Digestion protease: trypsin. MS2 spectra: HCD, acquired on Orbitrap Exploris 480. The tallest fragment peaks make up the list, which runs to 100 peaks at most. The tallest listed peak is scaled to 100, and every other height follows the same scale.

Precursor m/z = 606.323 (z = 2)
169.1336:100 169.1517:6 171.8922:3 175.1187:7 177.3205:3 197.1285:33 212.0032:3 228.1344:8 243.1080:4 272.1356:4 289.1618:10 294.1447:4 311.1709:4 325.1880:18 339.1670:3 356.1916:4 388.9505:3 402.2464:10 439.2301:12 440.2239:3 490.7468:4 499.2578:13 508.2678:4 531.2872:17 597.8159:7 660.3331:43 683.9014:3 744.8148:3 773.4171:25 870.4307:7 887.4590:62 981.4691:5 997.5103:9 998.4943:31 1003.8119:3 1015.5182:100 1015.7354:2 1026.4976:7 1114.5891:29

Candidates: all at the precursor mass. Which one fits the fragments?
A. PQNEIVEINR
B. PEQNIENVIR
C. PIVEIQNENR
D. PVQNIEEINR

Best fit: D
For the b and y ions, the match counts are 5 for A, 2 for B, 3 for C and 13 for D.

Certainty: 99%
Fragment matches: a2 (169.1336) | y1 (175.1187) | b2 (197.1285) | internal VQ (228.1344) | internal QN (243.1080) | y2-NH3 (272.1356) | y2 (289.1618) | b3 (325.1880) | internal QNI (356.1916) | y3 (402.2464) | b4 (439.2301) | y8-H2O^2 (499.2578) | y8^2 (508.2678) | y4 (531.2872) | p-NH3^2 (597.8159) | y5 (660.3331) | y6 (773.4171) | y7-NH3 (870.4307) | y7 (887.4590) | y8-H2O (997.5103) | y8-NH3 (998.4943) | y8 (1015.5182) | y9 (1114.5891)